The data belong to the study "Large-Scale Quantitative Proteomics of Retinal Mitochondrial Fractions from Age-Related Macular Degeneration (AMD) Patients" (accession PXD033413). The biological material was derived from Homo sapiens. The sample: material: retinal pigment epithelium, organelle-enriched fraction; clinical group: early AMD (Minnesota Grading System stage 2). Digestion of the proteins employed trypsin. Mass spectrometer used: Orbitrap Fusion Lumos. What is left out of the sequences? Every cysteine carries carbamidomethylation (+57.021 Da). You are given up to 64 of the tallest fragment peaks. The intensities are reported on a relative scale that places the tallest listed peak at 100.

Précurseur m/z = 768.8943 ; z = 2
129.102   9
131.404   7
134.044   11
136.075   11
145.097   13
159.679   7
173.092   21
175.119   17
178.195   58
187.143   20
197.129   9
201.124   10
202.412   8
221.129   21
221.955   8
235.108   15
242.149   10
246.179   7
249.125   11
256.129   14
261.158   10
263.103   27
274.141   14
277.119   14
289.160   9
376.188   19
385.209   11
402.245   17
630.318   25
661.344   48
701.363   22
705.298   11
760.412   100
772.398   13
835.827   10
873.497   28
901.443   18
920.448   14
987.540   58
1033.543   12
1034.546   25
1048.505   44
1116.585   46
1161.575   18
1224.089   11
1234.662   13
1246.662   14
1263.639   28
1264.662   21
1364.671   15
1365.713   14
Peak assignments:
y1	175.119
y2	289.160
y3	402.245
y5	661.344
y6	760.412
y7	873.497
y8	987.540
y9	1116.585
y10	1263.639
b2	173.092
b3	274.141
b3-H2O	256.129
a2	145.097
int TF-CO	221.129
int TF	249.125
int FE	277.119
Peptide: TATFENIVCVLNR, very strong
Mods: only the fixed ones | Formula: C66H109N19O21S | Monoisotopic mass: 1535.7766 Da | Mass error: -1.7 ppm | Matched intensity: 45% | Backbone bonds with an ion: 10 of 12 | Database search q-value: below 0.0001 | From protein: TNF receptor-associated factor 2 (TRAF2, Q12933) | Residues: 279-291 | Neutral mass: 1535.774 Da | Order not shown by the fragments: T1-A2, C9-V10